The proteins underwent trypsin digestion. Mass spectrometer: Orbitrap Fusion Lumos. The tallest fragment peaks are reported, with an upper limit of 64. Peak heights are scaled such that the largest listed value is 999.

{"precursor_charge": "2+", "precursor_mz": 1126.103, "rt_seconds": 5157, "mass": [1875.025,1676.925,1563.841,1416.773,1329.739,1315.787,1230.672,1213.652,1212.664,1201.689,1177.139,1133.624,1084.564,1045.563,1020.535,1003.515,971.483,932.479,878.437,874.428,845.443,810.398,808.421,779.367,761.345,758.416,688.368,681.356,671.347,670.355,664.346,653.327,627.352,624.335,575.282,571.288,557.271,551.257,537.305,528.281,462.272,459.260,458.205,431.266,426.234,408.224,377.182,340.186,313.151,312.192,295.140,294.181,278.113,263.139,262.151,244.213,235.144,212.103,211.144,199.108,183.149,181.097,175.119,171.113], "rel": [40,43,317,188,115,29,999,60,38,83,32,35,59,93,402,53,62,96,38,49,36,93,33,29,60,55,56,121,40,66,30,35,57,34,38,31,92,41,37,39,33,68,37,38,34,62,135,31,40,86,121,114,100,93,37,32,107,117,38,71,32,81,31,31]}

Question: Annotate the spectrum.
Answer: y4 = 537.305 | y5 +S = 624.335 | y6 +G = 681.356 | y7 +E = 810.398 | y9 +PI = 1020.535 | y10 +L = 1133.624 | y11 +P = 1230.672 | y12 +V = 1329.739 | y13 +S = 1416.773 | y14 +F = 1563.841 | y15 +I = 1676.925 | y17 +PT = 1875.025 | b2 +VY = 263.139 | b3 +N = 377.182 | b5 +PT = 575.282 | b6 +I = 688.368 | y11-H2O = 1212.664 | b5-H2O = 557.271 | b6-H2O = 670.355 | b9-H2O = 1003.515 | b11-H2O = 1213.652 | a2 = 235.144 | internal PT-CO = 171.113 | internal PT-H2O = 181.097 | internal PL-CO = 183.149 | internal PT = 199.108 | internal PL = 211.144 | internal NP = 212.103 | internal YN = 278.113 | internal PTI-H2O = 294.181 | internal NPT-H2O = 295.140 | internal PTI = 312.192 | internal NPT = 313.151 | internal PIE = 340.186 | internal NPTI = 426.234 | internal PTIF = 459.260

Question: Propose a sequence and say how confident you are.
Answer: VYNPTIFSVPLPIEGSNYIK
Est. probability: 99%

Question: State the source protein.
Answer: Rap-GAP domain-containing protein (EHI_138990, B1N3Q0), residues 471 to 490.

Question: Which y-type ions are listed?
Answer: y4, y5, y6, y7, y9, y10, y11, y12, y13, y14, y15 and y17.